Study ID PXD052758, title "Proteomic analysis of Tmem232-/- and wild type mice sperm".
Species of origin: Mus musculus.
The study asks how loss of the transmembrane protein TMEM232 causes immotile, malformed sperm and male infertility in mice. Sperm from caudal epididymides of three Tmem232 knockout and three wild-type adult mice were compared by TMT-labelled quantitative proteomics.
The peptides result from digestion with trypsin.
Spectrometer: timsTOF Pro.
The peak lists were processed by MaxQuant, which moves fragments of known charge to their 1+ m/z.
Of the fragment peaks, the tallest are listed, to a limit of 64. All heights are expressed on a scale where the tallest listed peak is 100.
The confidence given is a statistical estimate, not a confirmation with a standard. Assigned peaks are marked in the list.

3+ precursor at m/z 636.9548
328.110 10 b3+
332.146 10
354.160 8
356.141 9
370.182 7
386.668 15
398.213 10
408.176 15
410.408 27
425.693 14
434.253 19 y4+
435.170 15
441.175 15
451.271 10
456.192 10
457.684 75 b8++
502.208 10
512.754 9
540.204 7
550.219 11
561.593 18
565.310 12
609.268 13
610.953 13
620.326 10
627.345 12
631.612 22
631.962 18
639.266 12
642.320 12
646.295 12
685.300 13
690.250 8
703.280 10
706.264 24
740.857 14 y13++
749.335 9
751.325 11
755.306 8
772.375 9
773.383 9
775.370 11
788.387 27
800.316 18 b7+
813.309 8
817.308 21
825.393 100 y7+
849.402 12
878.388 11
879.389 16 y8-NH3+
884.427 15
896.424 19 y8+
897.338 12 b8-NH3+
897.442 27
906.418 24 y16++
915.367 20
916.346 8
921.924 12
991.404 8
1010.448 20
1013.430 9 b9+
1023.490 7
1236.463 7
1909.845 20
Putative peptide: PDDTHAYNVADFESLSK, probability 0.99
Mods: none
Molecular formula: C83H121N21O31
Precursor error: -5.8 ppm
Cleavages seen: 8 of 16
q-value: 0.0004
Termini: one end was not made by the enzyme
Residues the ladder does not order: H5-Y7, D11-E13, S14-K17